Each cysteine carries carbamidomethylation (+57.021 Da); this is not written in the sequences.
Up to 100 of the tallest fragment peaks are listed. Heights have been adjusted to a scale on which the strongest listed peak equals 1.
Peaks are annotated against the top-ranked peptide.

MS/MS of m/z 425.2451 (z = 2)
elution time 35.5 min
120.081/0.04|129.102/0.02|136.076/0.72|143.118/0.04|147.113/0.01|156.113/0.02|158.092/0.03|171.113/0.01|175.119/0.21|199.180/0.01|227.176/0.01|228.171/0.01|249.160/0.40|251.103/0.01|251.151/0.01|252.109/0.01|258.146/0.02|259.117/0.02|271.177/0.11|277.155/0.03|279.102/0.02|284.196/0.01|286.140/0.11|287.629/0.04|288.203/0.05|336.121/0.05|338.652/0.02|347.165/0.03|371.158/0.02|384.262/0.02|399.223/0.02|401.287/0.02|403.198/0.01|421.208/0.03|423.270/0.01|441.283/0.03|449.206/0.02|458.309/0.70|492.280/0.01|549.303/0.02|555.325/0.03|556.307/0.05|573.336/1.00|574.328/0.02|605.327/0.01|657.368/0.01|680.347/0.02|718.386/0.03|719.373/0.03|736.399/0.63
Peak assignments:
175.119: y1
288.203: y2
401.287: y3
458.309: y4
573.336: y5
736.399: y6
277.155: b2
449.206: b4
158.092: y1-NH3
271.177: y2-NH3
384.262: y3-NH3
441.283: y4-NH3
555.325: y5-H2O
556.307: y5-NH3
718.386: y6-H2O
719.373: y6-NH3
657.368: b6-H2O
249.160: a2
421.208: a4
143.118: GL-CO internal
171.113: GL internal
199.180: LL-CO internal
227.176: LL internal
284.196: GLL internal
286.140: DGL internal
336.121: YDG internal
399.223: DGLL internal
136.076: immonium Y
Best match: LYDGLLR - confident, 99%
Chemical formula: C39H64N10O11 | Calculated mass: 848.4756 Da | Error: +0.1 ppm | Share of listed intensity explained: 92% | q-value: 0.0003 | Protein: Glycogen [starch] synthase, liver (Gys2, Q8VCB3) | Species: Mus musculus | Order taken from the database: none

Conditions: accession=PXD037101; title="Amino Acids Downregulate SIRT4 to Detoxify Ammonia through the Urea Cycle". Organism: Mus musculus. Recorded for this sample: material: liver; extract: carbamyl-lysine peptide immunoenrichment. The proteins had been digested by trypsin. Fragment spectra were generated by HCD and measured on Orbitrap Fusion Lumos.